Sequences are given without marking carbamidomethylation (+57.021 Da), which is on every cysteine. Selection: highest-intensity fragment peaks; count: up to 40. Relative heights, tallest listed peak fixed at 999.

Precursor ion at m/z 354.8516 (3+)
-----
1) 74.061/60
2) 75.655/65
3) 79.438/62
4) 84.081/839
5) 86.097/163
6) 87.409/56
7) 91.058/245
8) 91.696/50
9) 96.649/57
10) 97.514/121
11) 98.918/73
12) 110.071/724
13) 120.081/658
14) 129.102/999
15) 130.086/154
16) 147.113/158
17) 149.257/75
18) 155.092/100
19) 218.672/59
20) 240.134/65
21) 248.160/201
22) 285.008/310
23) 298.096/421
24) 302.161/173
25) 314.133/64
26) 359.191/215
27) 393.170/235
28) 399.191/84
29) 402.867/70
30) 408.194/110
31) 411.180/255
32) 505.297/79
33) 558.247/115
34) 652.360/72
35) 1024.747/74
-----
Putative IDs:
#1 HCLFKETK [firm, 99%]
Modifications: only the fixed ones
Formula: C47H75N13O13S
Bond coverage: 5 of 7
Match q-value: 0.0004
Precursor neutral mass: 1061.533 Da
Stretches of unproven order: H1-C2, K5-E6
Ion assignments:
-----
1) 74.061/60 "y1^2"
2) 75.655/65 "unknown"
3) 79.438/62 "unknown"
4) 84.081/839 "imm K-NH3"
5) 86.097/163 "imm L/I"
6) 87.409/56 "unknown"
7) 91.058/245 "unknown"
8) 91.696/50 "unknown"
9) 96.649/57 "unknown"
10) 97.514/121 "unknown"
11) 98.918/73 "unknown"
12) 110.071/724 "imm H"
13) 120.081/658 "imm F"
14) 129.102/999 "y1-H2O"
15) 130.086/154 "y1-NH3"
16) 147.113/158 "y1"
17) 149.257/75 "unknown"
18) 155.092/100 "unknown"
19) 218.672/59 "unknown"
20) 240.134/65 "unknown"
21) 248.160/201 "y2"
22) 285.008/310 "unknown"
23) 298.096/421 "b2"
24) 302.161/173 "unknown"
25) 314.133/64 "unknown"
26) 359.191/215 "y3-H2O"
27) 393.170/235 "b3-H2O"
28) 399.191/84 "b6-H2O^2"
29) 402.867/70 "unknown"
30) 408.194/110 "b6^2"
31) 411.180/255 "b3"
32) 505.297/79 "y4"
33) 558.247/115 "b4"
34) 652.360/72 "y5"
35) 1024.747/74 "unknown"
-----

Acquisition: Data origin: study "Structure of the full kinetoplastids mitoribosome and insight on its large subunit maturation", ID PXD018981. Species in the dataset: Leishmania tarentolae and Trypanosoma cruzi cruzi. Peptides were generated by digestion with trypsin. Run on Q Exactive.